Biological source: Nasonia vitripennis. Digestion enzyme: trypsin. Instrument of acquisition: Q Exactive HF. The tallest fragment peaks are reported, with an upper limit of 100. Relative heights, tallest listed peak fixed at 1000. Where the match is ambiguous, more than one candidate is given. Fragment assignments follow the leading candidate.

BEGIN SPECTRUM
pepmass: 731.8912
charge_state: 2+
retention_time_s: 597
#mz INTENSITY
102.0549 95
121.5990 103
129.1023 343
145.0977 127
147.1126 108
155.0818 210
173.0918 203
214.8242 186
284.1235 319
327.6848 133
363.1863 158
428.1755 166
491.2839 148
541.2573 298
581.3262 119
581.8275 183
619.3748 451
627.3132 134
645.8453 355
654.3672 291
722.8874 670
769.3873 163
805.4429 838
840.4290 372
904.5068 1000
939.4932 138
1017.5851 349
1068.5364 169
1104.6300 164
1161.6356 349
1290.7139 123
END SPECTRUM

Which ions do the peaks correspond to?
imm E 102.0549
y(1)-H2O 129.1023
a(2) 145.0977
y(1) 147.1126
b(2)-H2O 155.0818
b(2) 173.0918
b(3)-H2O 284.1235
y(3) 363.1863
b(5)-H2O 428.1755
y(4) 491.2839
b(6)-H2O 541.2573
y(11)^2 581.3262
y(5) 619.3748
y(12)^2 645.8453
precursor-H2O^2 722.8874
y(7) 805.4429
y(8) 904.5068
y(9) 1017.5851
y(10) 1104.6300
y(11) 1161.6356
y(12) 1290.7139

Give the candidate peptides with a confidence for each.
- ATEGSIVADKKSEK, confident

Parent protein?
Proteasome subunit beta (100121398, A0A7M7G7V8), residues 59 to 72.

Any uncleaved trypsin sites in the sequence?
Number missed: 2, directly after K10 and K11.

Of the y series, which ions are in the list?
y1, y3, y4, y5, y7, y8, y9, y10, y11 and y12.

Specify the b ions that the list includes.
b2.